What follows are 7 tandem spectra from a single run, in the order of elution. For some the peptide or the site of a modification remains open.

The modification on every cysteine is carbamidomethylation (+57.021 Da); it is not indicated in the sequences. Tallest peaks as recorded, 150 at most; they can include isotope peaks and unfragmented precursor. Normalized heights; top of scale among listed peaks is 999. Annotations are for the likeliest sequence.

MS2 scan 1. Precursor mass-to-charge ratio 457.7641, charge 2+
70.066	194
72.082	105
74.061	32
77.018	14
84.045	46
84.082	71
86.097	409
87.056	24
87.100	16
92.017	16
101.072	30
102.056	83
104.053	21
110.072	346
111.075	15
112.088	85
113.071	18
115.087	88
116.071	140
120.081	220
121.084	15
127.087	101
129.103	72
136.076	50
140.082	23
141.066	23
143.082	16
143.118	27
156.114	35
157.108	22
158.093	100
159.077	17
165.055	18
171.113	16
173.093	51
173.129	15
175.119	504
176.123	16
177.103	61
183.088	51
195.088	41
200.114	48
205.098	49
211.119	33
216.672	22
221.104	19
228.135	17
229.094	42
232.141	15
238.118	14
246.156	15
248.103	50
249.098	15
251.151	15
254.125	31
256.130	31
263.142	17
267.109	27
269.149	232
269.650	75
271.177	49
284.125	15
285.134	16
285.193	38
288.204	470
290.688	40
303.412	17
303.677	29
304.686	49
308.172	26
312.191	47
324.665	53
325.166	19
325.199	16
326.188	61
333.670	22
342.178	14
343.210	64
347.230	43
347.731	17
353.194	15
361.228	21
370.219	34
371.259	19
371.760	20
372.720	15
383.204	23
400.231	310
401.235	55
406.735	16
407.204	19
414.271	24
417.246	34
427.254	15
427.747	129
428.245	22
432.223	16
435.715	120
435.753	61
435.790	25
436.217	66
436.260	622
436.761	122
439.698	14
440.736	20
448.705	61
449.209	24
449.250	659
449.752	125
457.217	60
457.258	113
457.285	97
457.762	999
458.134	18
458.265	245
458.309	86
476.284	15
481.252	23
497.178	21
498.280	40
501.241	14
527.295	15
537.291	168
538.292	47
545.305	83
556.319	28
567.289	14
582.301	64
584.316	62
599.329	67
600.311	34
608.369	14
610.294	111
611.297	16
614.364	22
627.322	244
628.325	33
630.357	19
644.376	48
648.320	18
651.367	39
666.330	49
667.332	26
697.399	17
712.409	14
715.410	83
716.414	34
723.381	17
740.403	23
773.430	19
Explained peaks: 175.119: y_1; 288.204: y_2; 417.246: y_3; 545.305: y_4; 644.376: y_5; 715.410: y_6; 200.114: b_1; 370.219: b_3; 498.280: b_4; 627.322: b_5; 740.403: b_6; 157.108: y_1-H2O; 158.093: y_1-NH3; 271.177: y_2-NH3; 527.295: y_4-H2O; 697.399: y_6-H2O; 254.125: b_2-NH3; 353.194: b_3-NH3; 481.252: b_4-NH3; 610.294: b_5-NH3; 723.381: b_6-NH3; 599.329: a_5; 712.409: a_6; 449.250: precursor-NH3 2+; 457.762: precursor 2+; 72.082: immonium V; 84.045: immonium E-H2O; 86.097: immonium L/I; 101.072: immonium Q; 102.056: immonium E; 112.088: immonium R-NH3; 87.100: immonium L/I isotope; 176.123: y_1 isotope; 449.752: precursor-NH3 2+ isotope; 458.265: precursor 2+ isotope; 611.297: b_5-NH3 isotope; 628.325: b_5 isotope; 716.414: y_6 isotope
ID: (+43.01)-RAVQEIR
Confidence: very likely
Lower-ranked matches: none in contention

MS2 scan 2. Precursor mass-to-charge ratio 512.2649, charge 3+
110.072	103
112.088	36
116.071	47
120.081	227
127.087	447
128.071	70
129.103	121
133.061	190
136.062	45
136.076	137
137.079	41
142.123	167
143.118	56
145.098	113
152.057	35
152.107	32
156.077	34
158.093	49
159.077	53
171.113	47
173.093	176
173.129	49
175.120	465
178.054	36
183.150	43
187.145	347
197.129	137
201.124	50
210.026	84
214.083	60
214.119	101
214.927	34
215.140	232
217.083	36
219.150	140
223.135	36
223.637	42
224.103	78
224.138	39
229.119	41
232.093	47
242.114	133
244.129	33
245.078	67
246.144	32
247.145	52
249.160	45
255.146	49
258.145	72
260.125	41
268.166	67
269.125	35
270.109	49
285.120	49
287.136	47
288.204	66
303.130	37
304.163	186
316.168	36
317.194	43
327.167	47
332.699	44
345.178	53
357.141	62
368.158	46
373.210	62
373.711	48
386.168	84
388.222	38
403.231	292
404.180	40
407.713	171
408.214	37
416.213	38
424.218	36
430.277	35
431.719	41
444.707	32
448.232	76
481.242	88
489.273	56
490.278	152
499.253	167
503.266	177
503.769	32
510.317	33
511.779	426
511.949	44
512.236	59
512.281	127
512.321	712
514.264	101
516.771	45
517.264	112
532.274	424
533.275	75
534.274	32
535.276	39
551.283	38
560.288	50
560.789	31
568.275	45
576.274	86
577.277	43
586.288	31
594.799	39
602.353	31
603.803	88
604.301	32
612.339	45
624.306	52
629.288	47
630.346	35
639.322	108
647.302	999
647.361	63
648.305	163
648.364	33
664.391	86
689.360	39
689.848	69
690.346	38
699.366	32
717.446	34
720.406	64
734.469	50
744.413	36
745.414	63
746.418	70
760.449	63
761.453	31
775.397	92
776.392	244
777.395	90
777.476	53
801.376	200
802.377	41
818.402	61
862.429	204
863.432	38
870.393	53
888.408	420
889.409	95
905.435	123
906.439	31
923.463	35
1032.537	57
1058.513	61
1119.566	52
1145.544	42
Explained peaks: 175.120: y_1; 304.163: y_2; 403.231: y_3; 532.274: y_4; 647.302: y_5; 775.397: y_6; 862.429: y_7; 431.719: y_7 2+; 1032.537: y_9; 516.771: y_9 2+; 1119.566: y_10; 560.288: y_10 2+; 603.803: y_11 2+; 639.322: y_12 2+; 689.848: y_13 2+; 258.145: b_2; 416.213: b_4; 158.093: y_1-NH3; 287.136: y_2-NH3; 514.264: y_4-H2O; 629.288: y_5-H2O; 551.283: y_10-H2O 2+; 594.799: y_11-H2O 2+; 129.103: a_1; 388.222: a_4; 214.083: int. SSG-H2O; 232.093: int. SSG; 242.114: int. TAS-H2O; 260.125: int. TAS; 303.130: int. ASSG; 345.178: int. SSGL; 112.088: immonium R-NH3; 533.275: y_4 isotope; 534.274: y_4 2nd isotope; 560.789: y_10 2+ isotope; 604.301: y_11 2+ isotope; 648.305: y_5 isotope; 690.346: y_13 2+ isotope; 863.432: y_7 isotope
ID: (+43.01)-ITASSGLSKDEVER
Confidence: toss-up
Lower-ranked matches: ITASSGLSK(+43.01)DEVER (long shot)

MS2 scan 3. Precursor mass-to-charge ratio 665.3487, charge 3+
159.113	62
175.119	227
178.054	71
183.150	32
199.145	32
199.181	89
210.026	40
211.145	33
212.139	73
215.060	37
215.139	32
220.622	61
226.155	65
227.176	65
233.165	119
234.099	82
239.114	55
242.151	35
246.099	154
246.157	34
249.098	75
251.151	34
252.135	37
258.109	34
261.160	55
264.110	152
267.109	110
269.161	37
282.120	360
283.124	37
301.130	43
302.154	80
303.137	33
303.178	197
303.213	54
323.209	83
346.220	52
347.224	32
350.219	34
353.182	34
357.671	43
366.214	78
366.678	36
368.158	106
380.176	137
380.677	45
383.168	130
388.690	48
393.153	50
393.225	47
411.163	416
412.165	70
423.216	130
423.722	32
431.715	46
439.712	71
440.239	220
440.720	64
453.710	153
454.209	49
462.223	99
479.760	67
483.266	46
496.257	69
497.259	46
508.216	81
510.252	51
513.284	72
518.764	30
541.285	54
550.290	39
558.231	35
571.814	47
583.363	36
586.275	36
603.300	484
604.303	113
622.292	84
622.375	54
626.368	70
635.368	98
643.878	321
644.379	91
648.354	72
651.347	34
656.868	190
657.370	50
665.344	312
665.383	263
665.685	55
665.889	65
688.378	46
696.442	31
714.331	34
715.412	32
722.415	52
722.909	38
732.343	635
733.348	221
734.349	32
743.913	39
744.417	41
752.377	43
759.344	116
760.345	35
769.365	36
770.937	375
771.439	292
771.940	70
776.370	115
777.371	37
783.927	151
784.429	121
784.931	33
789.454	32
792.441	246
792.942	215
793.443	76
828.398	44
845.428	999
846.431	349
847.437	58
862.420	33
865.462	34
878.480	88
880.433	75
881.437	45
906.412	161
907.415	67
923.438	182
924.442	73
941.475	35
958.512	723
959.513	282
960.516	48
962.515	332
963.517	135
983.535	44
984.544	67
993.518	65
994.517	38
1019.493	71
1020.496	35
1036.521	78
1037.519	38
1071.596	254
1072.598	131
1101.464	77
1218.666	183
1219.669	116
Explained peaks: 175.119: y_1; 246.157: y_2; 303.178: y_3; 440.239: y_4; 220.622: y_4 2+; 603.300: y_5; 302.154: y_5 2+; 732.343: y_6; 366.678: y_6 2+; 845.428: y_7; 423.216: y_7 2+; 958.512: y_8; 479.760: y_8 2+; 1071.596: y_9; 1218.666: y_10; 743.913: y_12 2+; 792.441: y_13 2+; 282.120: b_3; 411.163: b_4; 508.216: b_5; 303.137: b_6 2+; 776.370: b_7; 388.690: b_7 2+; 923.438: b_8; 462.223: b_8 2+; 1036.521: b_9; 518.764: b_9 2+; 586.275: y_5-NH3; 714.331: y_6-H2O; 357.671: y_6-H2O 2+; 828.398: y_7-NH3; 783.927: y_13-NH3 2+; 264.110: b_3-H2O; 393.153: b_4-H2O; 759.344: b_7-NH3; 380.176: b_7-NH3 2+; 906.412: b_8-NH3; 453.710: b_8-NH3 2+; 1019.493: b_9-NH3; 510.252: b_9-NH3 2+; 383.168: a_4; 665.344: precursor 3+; 199.181: int. II-CO; 227.176: int. II; 233.165: int. FI-CO; 239.114: int. HE-CO; 249.098: int. HE-H2O; 261.160: int. FI; 267.109: int. HE; 269.161: int. PK(+43.01); 301.130: int. YH; 366.214: int. PPK(+43.01); 513.284: int. PPK(+43.01)F; 626.368: int. PPK(+43.01)FI; 283.124: b_3 isotope; 380.677: b_7-NH3 2+ isotope; 412.165: b_4 isotope; 423.722: y_7 2+ isotope; 454.209: b_8-NH3 2+ isotope; 604.303: y_5 isotope; 733.348: y_6 isotope; 734.349: y_6 2nd isotope; 744.417: y_12 2+ isotope; 760.345: b_7-NH3 isotope; 777.371: b_7 isotope; 784.429: y_13-NH3 2+ isotope; 784.931: y_13-NH3 2+ 2nd isotope; 792.942: y_13 2+ isotope; 793.443: y_13 2+ 2nd isotope; 846.431: y_7 isotope; 847.437: y_7 2nd isotope; 907.415: b_8-NH3 isotope; 924.442: b_8 isotope; 959.513: y_8 isotope; 960.516: y_8 2nd isotope; 1020.496: b_9-NH3 isotope; 1037.519: b_9 isotope; 1072.598: y_9 isotope; 1219.669: y_10 isotope
ID: GSHEPPK(+43.01)FIILEYHGAR
Confidence: very likely
Lower-ranked matches: none in contention

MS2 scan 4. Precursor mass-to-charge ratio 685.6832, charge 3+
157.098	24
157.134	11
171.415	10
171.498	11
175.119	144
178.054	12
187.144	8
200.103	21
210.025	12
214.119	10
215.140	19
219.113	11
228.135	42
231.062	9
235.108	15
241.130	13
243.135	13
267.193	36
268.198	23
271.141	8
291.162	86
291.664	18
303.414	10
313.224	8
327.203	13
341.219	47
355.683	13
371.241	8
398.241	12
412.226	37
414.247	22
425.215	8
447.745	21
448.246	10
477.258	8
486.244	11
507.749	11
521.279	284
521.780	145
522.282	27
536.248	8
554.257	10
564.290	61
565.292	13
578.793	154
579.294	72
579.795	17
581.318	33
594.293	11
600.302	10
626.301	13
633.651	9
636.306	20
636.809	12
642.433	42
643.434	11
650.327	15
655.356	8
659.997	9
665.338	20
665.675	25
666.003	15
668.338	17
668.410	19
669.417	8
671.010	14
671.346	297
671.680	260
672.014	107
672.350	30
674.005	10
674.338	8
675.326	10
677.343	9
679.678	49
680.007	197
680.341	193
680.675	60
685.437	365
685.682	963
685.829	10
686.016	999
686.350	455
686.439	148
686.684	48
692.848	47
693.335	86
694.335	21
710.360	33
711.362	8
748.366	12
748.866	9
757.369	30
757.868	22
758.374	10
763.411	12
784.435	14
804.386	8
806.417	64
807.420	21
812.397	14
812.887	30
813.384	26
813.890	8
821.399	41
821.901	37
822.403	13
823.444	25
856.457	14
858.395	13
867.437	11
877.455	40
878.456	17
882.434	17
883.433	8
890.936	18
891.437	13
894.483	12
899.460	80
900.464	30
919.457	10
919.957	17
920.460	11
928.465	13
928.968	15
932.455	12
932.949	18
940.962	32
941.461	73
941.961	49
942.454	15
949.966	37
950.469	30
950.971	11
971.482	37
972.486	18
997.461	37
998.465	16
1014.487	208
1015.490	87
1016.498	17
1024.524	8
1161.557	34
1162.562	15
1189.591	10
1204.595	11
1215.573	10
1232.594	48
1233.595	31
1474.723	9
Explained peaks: 175.119: y_1; 581.318: y_4; 291.162: y_4 2+; 710.360: y_5; 355.683: y_5 2+; 823.444: y_6; 412.226: y_6 2+; 894.483: y_7; 447.745: y_7 2+; 521.279: y_8 2+; 578.793: y_9 2+; 636.306: y_10 2+; 692.848: y_11 2+; 757.369: y_12 2+; 821.399: y_13 2+; 949.966: y_15 2+; 633.651: y_15 3+; 157.098: b_1; 414.247: b_3; 671.346: b_5; 784.435: b_6; 899.460: b_7; 1014.487: b_8; 507.749: b_8 2+; 1161.557: b_9; 1232.594: b_10; 1474.723: b_12; 940.962: b_15 2+; 477.258: y_3-NH3; 564.290: y_4-NH3; 693.335: y_5-NH3; 806.417: y_6-NH3; 877.455: y_7-NH3; 1024.524: y_8-NH3; 748.366: y_12-H2O 2+; 812.397: y_13-H2O 2+; 812.887: y_13-NH3 2+; 890.936: y_14-NH3 2+; 941.461: y_15-NH3 2+; 882.434: b_7-NH3; 997.461: b_8-NH3; 1215.573: b_10-NH3; 932.455: b_15-NH3 2+; 1204.595: a_10; 679.678: precursor-H2O 3+; 680.007: precursor-NH3 3+; 685.682: precursor 3+; 215.140: int. EL-CO; 219.113: int. FA; 231.062: int. DD; 243.135: int. EL; 536.248: int. ESYR; 291.664: y_4 2+ isotope; 448.246: y_7 2+ isotope; 521.780: y_8 2+ isotope; 522.282: y_8 2+ 2nd isotope; 565.292: y_4-NH3 isotope; 579.294: y_9 2+ isotope; 579.795: y_9 2+ 2nd isotope; 636.809: y_10 2+ isotope; 672.350: b_5 isotope; 680.341: precursor-NH3 3+ isotope; 680.675: precursor-NH3 3+ 2nd isotope; 686.016: precursor 3+ isotope; 686.350: precursor 3+ 2nd isotope; 686.684: precursor 3+ 3rd isotope; 694.335: y_5-NH3 isotope; 711.362: y_5 isotope; 748.866: y_12-H2O 2+ isotope; 757.868: y_12 2+ isotope; 758.374: y_12 2+ 2nd isotope; 807.420: y_6-NH3 isotope; 813.384: y_13-NH3 2+ isotope; 813.890: y_13-NH3 2+ 2nd isotope; 821.901: y_13 2+ isotope; 822.403: y_13 2+ 2nd isotope; 878.456: y_7-NH3 isotope; 883.433: b_7-NH3 isotope; 891.437: y_14-NH3 2+ isotope; 900.464: b_7 isotope; 932.949: b_15-NH3 2+ isotope; 941.961: y_15-NH3 2+ isotope; 942.454: y_15-NH3 2+ 2nd isotope; 950.469: y_15 2+ isotope; 950.971: y_15 2+ 2nd isotope; 998.465: b_8-NH3 isotope; 1015.490: b_8 isotope; 1016.498: b_8 2nd isotope; 1162.562: b_9 isotope; 1233.595: b_10 isotope
ID: (+43.01)-LTRQELDDFALESYRR
Confidence: toss-up
Lower-ranked matches: none in contention

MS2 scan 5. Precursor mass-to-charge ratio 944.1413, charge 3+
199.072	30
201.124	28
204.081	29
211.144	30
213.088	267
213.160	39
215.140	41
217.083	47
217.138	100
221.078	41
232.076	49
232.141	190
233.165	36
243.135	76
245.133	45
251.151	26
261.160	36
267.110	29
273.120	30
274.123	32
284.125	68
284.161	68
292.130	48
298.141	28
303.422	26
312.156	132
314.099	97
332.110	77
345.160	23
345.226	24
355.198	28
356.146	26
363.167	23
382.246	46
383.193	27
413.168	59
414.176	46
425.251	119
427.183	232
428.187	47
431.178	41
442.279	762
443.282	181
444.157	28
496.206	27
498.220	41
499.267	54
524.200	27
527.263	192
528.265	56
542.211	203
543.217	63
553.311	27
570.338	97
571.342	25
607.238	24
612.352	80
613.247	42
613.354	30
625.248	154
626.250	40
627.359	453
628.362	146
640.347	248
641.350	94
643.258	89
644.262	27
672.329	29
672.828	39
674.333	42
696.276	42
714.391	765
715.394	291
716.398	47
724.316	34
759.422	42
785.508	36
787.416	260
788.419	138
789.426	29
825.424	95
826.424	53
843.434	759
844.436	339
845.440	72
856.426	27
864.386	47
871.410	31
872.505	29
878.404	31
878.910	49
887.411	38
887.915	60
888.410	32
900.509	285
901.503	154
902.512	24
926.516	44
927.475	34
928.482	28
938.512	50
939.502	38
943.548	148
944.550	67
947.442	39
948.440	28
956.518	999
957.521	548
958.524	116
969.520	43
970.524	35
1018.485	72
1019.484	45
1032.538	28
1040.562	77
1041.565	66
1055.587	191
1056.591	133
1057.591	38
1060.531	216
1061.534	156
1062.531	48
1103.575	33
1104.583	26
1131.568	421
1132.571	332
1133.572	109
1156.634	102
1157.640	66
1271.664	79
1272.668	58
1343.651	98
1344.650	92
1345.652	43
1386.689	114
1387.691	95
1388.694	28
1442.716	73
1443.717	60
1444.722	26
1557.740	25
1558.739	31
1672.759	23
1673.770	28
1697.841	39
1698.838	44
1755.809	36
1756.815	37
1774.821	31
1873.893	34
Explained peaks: 232.141: y_2; 345.226: y_3; 442.279: y_4; 570.338: y_5; 627.359: y_6; 714.391: y_7; 843.434: y_8; 956.518: y_9; 1055.587: y_10; 1156.634: y_11; 1271.664: y_12; 1386.689: y_13; 1697.841: y_16; 261.160: b_2; 527.263: b_4; 640.347: b_5; 787.416: b_6; 1060.531: b_8; 1131.568: b_9; 1343.651: b_11; 672.329: b_11 2+; 1442.716: b_12; 1557.740: b_13; 1672.759: b_14; 887.411: b_15 2+; 425.251: y_4-NH3; 553.311: y_5-NH3; 825.424: y_8-H2O; 938.512: y_9-H2O; 1755.809: b_15-H2O; 878.404: b_15-H2O 2+; 233.165: a_2; 499.267: a_4; 612.352: a_5; 759.422: a_6; 1032.538: a_8; 1103.575: a_9; 199.072: int. DT-H2O; 201.124: int. TV; 204.081: int. CA-CO; 211.144: int. PL; 213.088: int. PD; 213.160: int. VL; 215.140: int. LE-CO; 217.083: int. DT; 232.076: int. CA; 243.135: int. LE; 251.151: int. HI; 267.110: int. EH; 273.120: int. SGQ; 274.123: int. LC; 284.125: int. APD; 312.156: int. PDV; 314.099: int. DDT-H2O; 332.110: int. DDT; 345.160: int. LCA; 383.193: int. APDV; 414.176: int. FEH; 427.183: int. PDVD; 431.178: int. VDDT; 444.157: int. CAPD; 542.211: int. PDVDD; 643.258: int. PDVDDT; 428.187: int. PDVD isotope; 443.282: y_4 isotope; 528.265: b_4 isotope; 543.217: int. PDVDD isotope; 571.342: y_5 isotope; 613.354: a_5 isotope; 628.362: y_6 isotope; 641.350: b_5 isotope; 644.262: int. PDVDDT isotope; 672.828: b_11 2+ isotope; 715.394: y_7 isotope; 716.398: y_7 2nd isotope; 788.419: b_6 isotope; 789.426: b_6 2nd isotope; 826.424: y_8-H2O isotope; 844.436: y_8 isotope; 845.440: y_8 2nd isotope; 878.910: b_15-H2O 2+ isotope; 887.915: b_15 2+ isotope; 888.410: b_15 2+ 2nd isotope; 957.521: y_9 isotope; 958.524: y_9 2nd isotope; 1056.591: y_10 isotope; 1057.591: y_10 2nd isotope; 1061.534: b_8 isotope; 1062.531: b_8 2nd isotope; 1104.583: a_9 isotope; 1132.571: b_9 isotope; 1133.572: b_9 2nd isotope; 1157.640: y_11 isotope; 1272.668: y_12 isotope; 1344.650: b_11 isotope; 1345.652: b_11 2nd isotope; 1387.691: y_13 isotope; 1388.694: y_13 2nd isotope; 1443.717: b_12 isotope; 1444.722: b_12 2nd isotope; 1558.739: b_13 isotope; 1673.770: b_14 isotope; 1698.838: y_16 isotope; 1756.815: b_15-H2O isotope
ID: IFEHIFLCAPDVDDTVLESGQPLGR as its M+2 isotope
Confidence: near certain
Lower-ranked matches: none in contention

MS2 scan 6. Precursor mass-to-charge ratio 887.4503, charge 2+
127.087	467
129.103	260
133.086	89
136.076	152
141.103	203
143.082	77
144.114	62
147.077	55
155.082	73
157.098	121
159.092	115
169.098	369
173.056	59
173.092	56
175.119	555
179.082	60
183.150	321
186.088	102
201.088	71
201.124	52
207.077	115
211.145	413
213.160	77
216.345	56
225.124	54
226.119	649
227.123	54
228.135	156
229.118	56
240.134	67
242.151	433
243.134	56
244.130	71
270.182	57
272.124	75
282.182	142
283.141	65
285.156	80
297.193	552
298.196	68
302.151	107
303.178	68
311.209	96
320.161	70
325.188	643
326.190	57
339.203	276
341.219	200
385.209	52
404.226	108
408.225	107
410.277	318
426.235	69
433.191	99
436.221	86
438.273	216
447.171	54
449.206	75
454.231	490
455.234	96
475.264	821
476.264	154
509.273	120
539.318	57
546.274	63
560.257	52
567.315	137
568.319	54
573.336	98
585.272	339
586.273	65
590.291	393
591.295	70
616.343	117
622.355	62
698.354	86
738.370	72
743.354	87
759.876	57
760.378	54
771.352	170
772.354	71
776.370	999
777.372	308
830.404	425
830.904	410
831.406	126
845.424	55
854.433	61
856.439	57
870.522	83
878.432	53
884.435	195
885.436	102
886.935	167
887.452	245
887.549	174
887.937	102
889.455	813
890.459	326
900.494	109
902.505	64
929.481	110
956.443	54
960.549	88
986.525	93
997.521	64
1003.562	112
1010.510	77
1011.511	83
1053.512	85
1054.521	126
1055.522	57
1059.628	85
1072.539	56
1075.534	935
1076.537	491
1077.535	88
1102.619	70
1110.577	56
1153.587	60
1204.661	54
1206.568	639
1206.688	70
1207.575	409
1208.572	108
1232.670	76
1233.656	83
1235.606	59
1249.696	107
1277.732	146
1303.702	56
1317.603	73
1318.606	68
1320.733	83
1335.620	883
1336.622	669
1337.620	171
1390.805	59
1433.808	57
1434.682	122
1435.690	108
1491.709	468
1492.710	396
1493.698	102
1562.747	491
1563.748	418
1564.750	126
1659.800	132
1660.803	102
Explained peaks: 175.119: y_1; 303.178: y_2; 404.226: y_3; 475.264: y_4; 590.291: y_5; 776.370: y_6; 889.455: y_7; 1075.534: y_8; 1206.568: y_9; 1335.620: y_10; 1434.682: y_11; 1491.709: y_12; 1562.747: y_13; 1659.800: y_14; 830.404: y_14 2+; 211.145: b_2; 282.182: b_3; 339.203: b_4; 438.273: b_5; 567.315: b_6; 698.354: b_7; 884.435: b_8; 997.521: b_9; 1317.603: y_10-H2O; 183.150: a_2; 311.209: a_4; 410.277: a_5; 539.318: a_6; 856.439: a_8; 878.432: precursor-NH3 2+; 129.103: int. GV-CO; 141.103: int. PA-CO; 155.082: int. AT-H2O; 157.098: int. GV; 169.098: int. PA; 173.092: int. AT; 201.124: int. VE-CO; 226.119: int. PAG; 228.135: int. AGV; 229.118: int. VE; 325.188: int. PAGV; 447.171: int. EMW; 454.231: int. PAGVE; 560.257: int. EMWI; 585.272: int. PAGVEM; 159.092: immonium W; 227.123: int. PAG isotope; 326.190: int. PAGV isotope; 455.234: int. PAGVE isotope; 476.264: y_4 isotope; 568.319: b_6 isotope; 586.273: int. PAGVEM isotope; 591.295: y_5 isotope; 777.372: y_6 isotope; 830.904: y_14 2+ isotope; 831.406: y_14 2+ 2nd isotope; 885.436: b_8 isotope; 890.459: y_7 isotope; 1076.537: y_8 isotope; 1077.535: y_8 2nd isotope; 1207.575: y_9 isotope; 1208.572: y_9 2nd isotope; 1318.606: y_10-H2O isotope; 1336.622: y_10 isotope; 1337.620: y_10 2nd isotope; 1435.690: y_11 isotope; 1492.710: y_12 isotope; 1563.748: y_13 isotope; 1564.750: y_13 2nd isotope; 1660.803: y_14 isotope
ID: IPAGVEMWIWDATQR as its M+1 isotope
Confidence: near certain
Lower-ranked matches: none in contention

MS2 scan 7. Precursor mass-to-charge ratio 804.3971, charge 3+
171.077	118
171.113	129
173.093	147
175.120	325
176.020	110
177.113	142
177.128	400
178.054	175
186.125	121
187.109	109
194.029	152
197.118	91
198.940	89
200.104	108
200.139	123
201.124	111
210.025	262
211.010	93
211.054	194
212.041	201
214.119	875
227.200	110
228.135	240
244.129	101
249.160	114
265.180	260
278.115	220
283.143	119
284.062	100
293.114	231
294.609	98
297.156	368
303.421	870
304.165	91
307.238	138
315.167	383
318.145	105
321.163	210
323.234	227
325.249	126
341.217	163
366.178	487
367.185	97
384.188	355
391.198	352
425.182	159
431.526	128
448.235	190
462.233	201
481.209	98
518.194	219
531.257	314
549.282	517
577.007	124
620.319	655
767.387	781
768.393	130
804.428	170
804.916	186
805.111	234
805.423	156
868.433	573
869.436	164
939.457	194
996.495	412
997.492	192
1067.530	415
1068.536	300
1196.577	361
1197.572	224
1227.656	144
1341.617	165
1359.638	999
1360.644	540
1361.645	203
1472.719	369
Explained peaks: 175.120: y_1; 448.235: y_4; 549.282: y_5; 620.319: y_6; 767.387: y_7; 868.433: y_8; 996.495: y_9; 1067.530: y_10; 1196.577: y_11; 1359.638: y_12; 1472.719: y_13; 214.119: b_2; 315.167: b_3; 939.457: b_8; 1341.617: y_12-H2O; 297.156: b_3-H2O; 384.188: b_4-H2O; 531.257: b_5-H2O; 186.125: a_2; 173.093: int. AT; 200.104: int. AQ; 200.139: int. NL-CO; 201.124: int. VT; 228.135: int. NL; 244.129: int. ATA; 278.115: int. YN; 293.114: int. YE; 341.217: int. NLI; 391.198: int. YNL; 425.182: int. FYN; 768.393: y_7 isotope; 869.436: y_8 isotope; 997.492: y_9 isotope; 1068.536: y_10 isotope; 1197.572: y_11 isotope; 1360.644: y_12 isotope; 1361.645: y_12 2nd isotope
ID: (+43.01)-AVTSFYNLIYEAQTFATAMAR
Confidence: very likely
Lower-ranked matches: none in contention

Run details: The origin of the sample is Candidatus Nitrospira inopinata. Digest: trypsin. MS instrument: Q Exactive HF | fragmentation: HCD.